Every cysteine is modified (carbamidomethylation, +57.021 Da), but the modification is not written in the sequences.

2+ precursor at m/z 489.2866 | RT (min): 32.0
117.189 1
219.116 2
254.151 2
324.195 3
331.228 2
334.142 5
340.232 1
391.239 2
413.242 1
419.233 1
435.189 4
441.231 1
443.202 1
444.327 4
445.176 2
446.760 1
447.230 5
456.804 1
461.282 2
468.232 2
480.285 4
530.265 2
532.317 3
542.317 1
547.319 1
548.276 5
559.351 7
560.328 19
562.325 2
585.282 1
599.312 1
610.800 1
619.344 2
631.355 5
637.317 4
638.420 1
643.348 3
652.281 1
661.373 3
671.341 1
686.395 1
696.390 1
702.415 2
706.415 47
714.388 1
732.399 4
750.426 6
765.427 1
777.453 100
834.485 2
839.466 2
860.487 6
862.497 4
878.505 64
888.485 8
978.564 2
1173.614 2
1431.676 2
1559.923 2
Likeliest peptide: VTAFDLLAK
Chance of being right: 0.95
Calculated mass: 976.5593 Da; Mass error: -0.7 ppm; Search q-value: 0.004; Precursor neutral mass: 976.559 Da; Order not shown by the fragments: L7-K9
Annotation:
117.189 1 unassigned
219.116 2 int. AF
254.151 2 b3-18
324.195 3 unassigned
331.228 2 y3
334.142 5 int. AFD
340.232 1 unassigned
391.239 2 a4
413.242 1 int. DLLA
419.233 1 b4
435.189 4 int. TAFD
441.231 1 unassigned
443.202 1 unassigned
444.327 4 y4
445.176 2 unassigned
446.760 1 unassigned
447.230 5 unassigned
456.804 1 unassigned
461.282 2 unassigned
468.232 2 unassigned
480.285 4 precursor-18(2+)
530.265 2 unassigned
532.317 3 unassigned
542.317 1 y5-17
547.319 1 unassigned
548.276 5 unassigned
559.351 7 y5
560.328 19 unassigned
562.325 2 unassigned
585.282 1 unassigned
599.312 1 unassigned
610.800 1 unassigned
619.344 2 unassigned
631.355 5 unassigned
637.317 4 unassigned
638.420 1 unassigned
643.348 3 unassigned
652.281 1 unassigned
661.373 3 unassigned
671.341 1 unassigned
686.395 1 unassigned
696.390 1 unassigned
702.415 2 unassigned
706.415 47 y6
714.388 1 unassigned
732.399 4 unassigned
750.426 6 unassigned
765.427 1 unassigned
777.453 100 y7
834.485 2 unassigned
839.466 2 unassigned
860.487 6 y8-18
862.497 4 unassigned
878.505 64 y8
888.485 8 unassigned
978.564 2 unassigned
1173.614 2 unassigned
1431.676 2 unassigned
1559.923 2 unassigned

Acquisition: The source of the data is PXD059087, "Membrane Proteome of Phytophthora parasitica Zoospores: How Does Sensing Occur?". Taxon: Phytophthora nicotianae. Experimental condition: material: zoospore flagella membrane fraction; time: zoospore stage; medium: V8 liquid medium, then 2% water agar for 7 days, zoospores released in water; extract: membrane-enriched (Mem-PER), SDS-PAGE gel band in-gel tryptic digest. The digestion used trypsin. The experiment used timsTOF Pro as its mass spectrometer.